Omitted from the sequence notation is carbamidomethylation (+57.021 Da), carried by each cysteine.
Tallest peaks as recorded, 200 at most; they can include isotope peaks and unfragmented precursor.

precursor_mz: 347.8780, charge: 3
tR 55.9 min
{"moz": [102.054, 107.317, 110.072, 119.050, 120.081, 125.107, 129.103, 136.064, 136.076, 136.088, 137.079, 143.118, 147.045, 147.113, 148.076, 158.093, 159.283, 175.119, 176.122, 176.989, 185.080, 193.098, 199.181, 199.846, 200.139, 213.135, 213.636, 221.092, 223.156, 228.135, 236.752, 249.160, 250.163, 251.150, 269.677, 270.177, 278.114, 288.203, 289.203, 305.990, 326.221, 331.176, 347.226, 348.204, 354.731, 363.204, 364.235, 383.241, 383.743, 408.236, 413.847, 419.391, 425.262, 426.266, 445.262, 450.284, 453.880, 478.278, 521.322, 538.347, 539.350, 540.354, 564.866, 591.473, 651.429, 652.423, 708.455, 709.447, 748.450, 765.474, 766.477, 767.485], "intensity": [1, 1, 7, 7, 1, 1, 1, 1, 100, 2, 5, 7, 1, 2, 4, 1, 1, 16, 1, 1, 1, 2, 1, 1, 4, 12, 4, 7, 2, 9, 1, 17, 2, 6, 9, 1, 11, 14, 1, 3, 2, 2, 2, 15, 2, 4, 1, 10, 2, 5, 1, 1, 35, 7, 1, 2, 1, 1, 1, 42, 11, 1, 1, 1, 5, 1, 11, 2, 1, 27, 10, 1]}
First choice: LYGGILHLR (confidence 99%)
Monoisotopic mass: 1040.6131 Da; Share of listed intensity explained: 84%; Cleavages seen: 7 of 8; Measured neutral mass: 1040.612 Da
Assignments:
* 175.12 = y1
* 288.20 = y2
* 425.26 = y3
* 213.14 = y3(2+)
* 538.35 = y4
* 269.68 = y4(2+)
* 651.43 = y5
* 326.22 = y5(2+)
* 708.46 = y6
* 354.73 = y6(2+)
* 765.47 = y7
* 383.24 = y7(2+)
* 158.09 = y1-NH3
* 408.24 = y3-NH3
* 521.32 = y4-NH3
* 748.45 = y7-NH3
* 249.16 = a2
* 193.10 = int(YG-CO)
* 221.09 = int(YG)
* 223.16 = int(LH-CO)
* 228.14 = int(GGI)
* 251.15 = int(LH)
* 278.11 = int(YGG)
* 364.24 = int(ILH)
* 110.07 = immonium H
* 136.08 = immonium Y
* 137.08 = immonium Y+i
* 176.12 = y1+i
* 213.64 = y3(2+)+i
* 250.16 = a2+i
* 270.18 = y4(2+)+i
* 383.74 = y7(2+)+i
* 426.27 = y3+i
* 539.35 = y4+i
* 540.35 = y4+2i
* 766.48 = y7+i
* 767.49 = y7+2i

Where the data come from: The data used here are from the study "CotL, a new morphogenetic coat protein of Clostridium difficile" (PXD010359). Sample from Clostridioides difficile 630. Sample details: strain: 630; material: spores; extract: total spore proteins, urea 8 M. Protein cleavage by trypsin. Run on Q Exactive HF, fragmented with HCD.